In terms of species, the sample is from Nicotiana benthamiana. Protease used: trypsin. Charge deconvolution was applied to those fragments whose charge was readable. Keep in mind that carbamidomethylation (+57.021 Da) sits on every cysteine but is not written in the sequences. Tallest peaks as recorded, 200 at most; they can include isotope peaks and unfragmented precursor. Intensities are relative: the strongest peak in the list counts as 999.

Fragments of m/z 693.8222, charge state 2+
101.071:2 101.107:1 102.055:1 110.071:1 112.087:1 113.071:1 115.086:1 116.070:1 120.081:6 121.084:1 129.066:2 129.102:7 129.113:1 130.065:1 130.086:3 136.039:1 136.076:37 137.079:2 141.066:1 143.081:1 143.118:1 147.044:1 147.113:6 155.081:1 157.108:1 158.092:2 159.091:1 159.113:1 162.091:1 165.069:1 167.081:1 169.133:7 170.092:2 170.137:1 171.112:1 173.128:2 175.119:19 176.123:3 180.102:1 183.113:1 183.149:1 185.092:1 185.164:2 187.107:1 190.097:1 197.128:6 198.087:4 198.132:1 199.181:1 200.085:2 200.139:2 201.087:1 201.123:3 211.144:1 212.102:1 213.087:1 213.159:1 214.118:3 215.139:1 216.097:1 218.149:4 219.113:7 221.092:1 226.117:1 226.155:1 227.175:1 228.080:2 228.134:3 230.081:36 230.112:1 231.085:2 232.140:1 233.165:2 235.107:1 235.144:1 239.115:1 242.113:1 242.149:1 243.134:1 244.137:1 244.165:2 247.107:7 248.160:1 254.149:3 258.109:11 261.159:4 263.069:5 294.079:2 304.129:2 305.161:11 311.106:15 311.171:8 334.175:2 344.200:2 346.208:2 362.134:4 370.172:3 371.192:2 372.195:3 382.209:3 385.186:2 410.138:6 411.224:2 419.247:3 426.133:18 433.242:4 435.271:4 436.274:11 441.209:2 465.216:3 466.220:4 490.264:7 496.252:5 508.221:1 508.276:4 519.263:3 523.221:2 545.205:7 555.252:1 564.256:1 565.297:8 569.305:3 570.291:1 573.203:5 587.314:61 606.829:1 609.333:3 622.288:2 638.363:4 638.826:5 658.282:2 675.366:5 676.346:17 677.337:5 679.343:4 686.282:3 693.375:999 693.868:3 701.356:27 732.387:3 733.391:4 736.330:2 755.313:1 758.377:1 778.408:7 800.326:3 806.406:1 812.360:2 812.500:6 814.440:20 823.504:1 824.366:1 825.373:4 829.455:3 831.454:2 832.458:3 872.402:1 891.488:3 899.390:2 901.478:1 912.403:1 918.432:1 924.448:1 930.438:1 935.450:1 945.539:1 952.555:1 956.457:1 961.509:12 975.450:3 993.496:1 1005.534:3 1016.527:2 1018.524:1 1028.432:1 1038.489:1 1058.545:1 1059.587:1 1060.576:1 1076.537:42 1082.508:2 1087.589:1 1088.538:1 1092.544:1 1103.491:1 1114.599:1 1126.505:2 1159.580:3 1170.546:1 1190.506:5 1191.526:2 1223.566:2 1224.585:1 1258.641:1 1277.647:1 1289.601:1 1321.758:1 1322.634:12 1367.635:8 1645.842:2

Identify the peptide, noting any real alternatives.
YM[Oxidation]DFLNPGSQAK (0.99)

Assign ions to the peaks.
147.11 y(1)+, 218.15 y(2)+, 346.21 y(3)+, 433.24 y(4)+, 490.26 y(5)+, 587.31 y(6)+, 701.36 y(7)+, 814.44 y(8)+, 961.51 y(9)+, 1076.54 y(10)+, 1223.57 y(11)+, 311.11 b(2)+, 426.13 b(3)+, 573.20 b(4)+, 686.28 b(5)+, 800.33 b(6)+, 129.10 y(1)-H2O+, 130.09 y(1)-NH3+, 200.14 y(2)-H2O+, 201.12 y(2)-NH3+, 569.31 y(6)-H2O+, 570.29 y(6)-NH3+, 1159.58 y(11)-CH4SO+, 247.11 b(2)-CH4SO+, 362.13 b(3)-CH4SO+, 622.29 b(5)-CH4SO+, 736.33 b(6)-CH4SO+, 545.21 a(4)+, 155.08 PG internal, 198.09 SQ-H2O internal, 212.10 NP internal, 216.10 SQ internal, 228.13 LN internal, 233.17 FL-CO internal, 242.11 PGS internal, 261.16 FL internal, 263.07 M[Oxidation]D internal, 370.17 PGSQ internal, 382.21 LNPG internal, 410.14 M[Oxidation]DF internal, 441.21 PGSQA internal, 523.22 M[Oxidation]DFL internal, 101.07 immonium Q, 101.11 immonium K, 120.08 immonium F, 136.08 immonium Y, 121.08 immonium F iso1, 137.08 immonium Y iso1